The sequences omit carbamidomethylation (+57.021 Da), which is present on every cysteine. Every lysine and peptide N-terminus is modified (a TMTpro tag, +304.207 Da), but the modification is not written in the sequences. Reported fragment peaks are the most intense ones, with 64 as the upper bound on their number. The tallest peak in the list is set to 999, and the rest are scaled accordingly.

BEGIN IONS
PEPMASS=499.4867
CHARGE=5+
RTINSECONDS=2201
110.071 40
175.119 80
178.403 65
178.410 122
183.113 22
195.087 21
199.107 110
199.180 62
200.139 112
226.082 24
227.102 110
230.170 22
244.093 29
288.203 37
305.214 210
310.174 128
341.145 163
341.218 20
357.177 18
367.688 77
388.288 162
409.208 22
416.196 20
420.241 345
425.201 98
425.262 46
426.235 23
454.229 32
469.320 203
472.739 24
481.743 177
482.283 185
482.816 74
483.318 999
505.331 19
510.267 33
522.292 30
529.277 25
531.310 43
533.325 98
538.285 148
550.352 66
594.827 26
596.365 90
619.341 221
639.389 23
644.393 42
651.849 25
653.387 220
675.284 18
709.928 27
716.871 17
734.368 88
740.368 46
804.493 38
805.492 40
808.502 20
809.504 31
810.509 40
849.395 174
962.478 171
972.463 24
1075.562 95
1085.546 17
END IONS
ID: DLKPENILLDDHGHIR
Est. probability: 99%
Modifications: only the fixed ones
Theoretical neutral mass: 2492.3997 Da
Share of listed intensity explained: 76%
Backbone bonds with an ion: 14 of 15
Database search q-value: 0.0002
Protein's organism: Homo sapiens
Peak annotations: 110.071 = imm(H), 175.119 = y1, 195.087 = internal HG, 199.107 = internal PE-CO, 226.082 = internal EN-H2O, 227.102 = internal PE, 244.093 = internal EN, 288.203 = y2, 305.214 = cleaved tag, 310.174 = y5++, 341.145 = internal PEN, 341.218 = internal NIL, 357.177 = internal ENI, 367.688 = y6++, 416.196 = y7-H2O++, 420.241 = b1, 425.201 = y7++, 425.262 = y3, 454.229 = internal PENI, 472.739 = y8-H2O++, 481.743 = y8++, 482.283 = y4, 483.318 = b3++, 505.331 = a2, 510.267 = y13+++, 529.277 = y9-H2O++, 533.325 = b2, 538.285 = y9++, 594.827 = y10++, 596.365 = b5++, 619.341 = y5, 651.849 = y11++, 653.387 = b6++, 709.928 = b7++, 734.368 = y6, 849.395 = y7, 962.478 = y8, 1075.562 = y9

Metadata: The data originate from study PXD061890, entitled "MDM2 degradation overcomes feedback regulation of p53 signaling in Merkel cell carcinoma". organism=Homo sapiens. Enzyme: trypsin. Fragment spectra were generated by HCD and measured on Orbitrap Fusion Lumos.